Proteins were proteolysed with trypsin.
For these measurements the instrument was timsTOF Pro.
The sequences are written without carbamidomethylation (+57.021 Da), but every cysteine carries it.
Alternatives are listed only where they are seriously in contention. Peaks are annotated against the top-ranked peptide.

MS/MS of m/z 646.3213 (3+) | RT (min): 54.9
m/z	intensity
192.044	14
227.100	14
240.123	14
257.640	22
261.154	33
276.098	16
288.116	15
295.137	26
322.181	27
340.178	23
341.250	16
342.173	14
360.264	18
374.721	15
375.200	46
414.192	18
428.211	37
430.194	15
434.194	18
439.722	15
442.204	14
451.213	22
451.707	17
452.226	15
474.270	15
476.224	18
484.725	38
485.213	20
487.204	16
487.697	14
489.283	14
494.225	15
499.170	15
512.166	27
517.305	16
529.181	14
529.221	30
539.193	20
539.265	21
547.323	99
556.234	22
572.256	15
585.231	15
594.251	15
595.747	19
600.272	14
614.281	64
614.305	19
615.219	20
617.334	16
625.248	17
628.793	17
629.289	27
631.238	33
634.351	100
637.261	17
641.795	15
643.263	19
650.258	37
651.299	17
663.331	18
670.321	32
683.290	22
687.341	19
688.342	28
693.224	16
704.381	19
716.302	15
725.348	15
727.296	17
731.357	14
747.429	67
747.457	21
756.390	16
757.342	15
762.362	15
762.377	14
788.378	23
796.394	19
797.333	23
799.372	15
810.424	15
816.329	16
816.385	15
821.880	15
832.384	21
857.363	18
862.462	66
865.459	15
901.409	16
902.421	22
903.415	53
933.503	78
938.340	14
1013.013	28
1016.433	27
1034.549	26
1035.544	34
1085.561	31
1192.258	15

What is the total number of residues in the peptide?
It contains 18 residues.

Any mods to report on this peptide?
Negative.

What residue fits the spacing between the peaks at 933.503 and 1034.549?
The spacing of 101.046 matches threonine (T), whose residue mass is 101.048.

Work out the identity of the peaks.
547.323,y5
634.351,y6 +S
862.462,y8 +DL
933.503,y9 +A
1034.549,y10 +T
375.200,b3 +IFN
687.341,b6 +PSQ
816.385,b7 +E
903.415,b8 +S
341.250,y3-H2O
617.334,y6-NH3
670.321,b6-NH3
276.098,int(SGM)
288.116,int(TAD)
529.221,int(PSQES)
1035.544,y10 iso1

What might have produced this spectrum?
IFNPSQESTADLSGMVLK (confidence 99%)

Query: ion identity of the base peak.
m/z 634.351 is due to y6, that is, the last 6 residues (SGMVLK), charge 1+.